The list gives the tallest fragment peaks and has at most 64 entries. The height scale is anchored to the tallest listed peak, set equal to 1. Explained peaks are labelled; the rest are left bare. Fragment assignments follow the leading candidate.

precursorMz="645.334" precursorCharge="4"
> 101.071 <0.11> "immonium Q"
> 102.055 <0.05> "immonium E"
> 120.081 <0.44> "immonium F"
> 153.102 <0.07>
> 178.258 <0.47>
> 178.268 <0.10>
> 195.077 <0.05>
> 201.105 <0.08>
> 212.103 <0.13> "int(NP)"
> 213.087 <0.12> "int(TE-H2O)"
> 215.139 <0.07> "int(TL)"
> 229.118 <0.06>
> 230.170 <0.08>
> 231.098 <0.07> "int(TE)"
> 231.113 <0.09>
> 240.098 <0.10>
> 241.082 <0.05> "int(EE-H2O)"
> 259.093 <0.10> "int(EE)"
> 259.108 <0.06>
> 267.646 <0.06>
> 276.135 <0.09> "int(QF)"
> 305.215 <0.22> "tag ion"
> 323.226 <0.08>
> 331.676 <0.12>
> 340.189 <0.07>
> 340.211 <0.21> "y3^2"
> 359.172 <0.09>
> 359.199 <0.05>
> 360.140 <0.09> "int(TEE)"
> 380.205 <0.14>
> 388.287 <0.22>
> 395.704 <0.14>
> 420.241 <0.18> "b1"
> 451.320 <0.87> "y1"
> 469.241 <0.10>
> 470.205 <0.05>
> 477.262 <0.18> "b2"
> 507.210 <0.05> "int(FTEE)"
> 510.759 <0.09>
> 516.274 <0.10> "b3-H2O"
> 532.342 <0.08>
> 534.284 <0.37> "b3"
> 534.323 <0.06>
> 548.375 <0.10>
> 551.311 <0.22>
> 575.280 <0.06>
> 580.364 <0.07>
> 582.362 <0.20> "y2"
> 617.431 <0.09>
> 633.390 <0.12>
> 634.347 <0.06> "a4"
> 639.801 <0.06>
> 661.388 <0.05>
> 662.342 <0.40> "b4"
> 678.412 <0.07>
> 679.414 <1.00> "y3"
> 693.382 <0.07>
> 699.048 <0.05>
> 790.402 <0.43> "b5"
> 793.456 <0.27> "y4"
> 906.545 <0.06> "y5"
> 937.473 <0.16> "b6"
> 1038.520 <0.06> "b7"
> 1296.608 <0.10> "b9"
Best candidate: [TMTpro]-DGGQQFTEEFQTLNPMK[TMTpro]
Match confidence: 0.99
Other contenders: none in contention
Modifications: a TMTpro tag on the N-terminus and a TMTpro tag on K17
Molecular formula: C101[13C]14H178N24[15N]4O36S
Share of listed intensity explained: 64%
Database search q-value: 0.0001
Source protein: Maleylacetoacetate isomerase (Gstz1, Q9WVL0)
Location: 41-57
Stretches of unproven order: F10-T12

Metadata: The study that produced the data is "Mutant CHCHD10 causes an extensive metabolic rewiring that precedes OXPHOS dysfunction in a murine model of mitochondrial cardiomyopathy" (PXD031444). The sample analysed here came from Mus musculus. Proteolysis: trypsin. The measurements used Orbitrap Fusion Lumos as the mass spectrometer and HCD for fragmentation.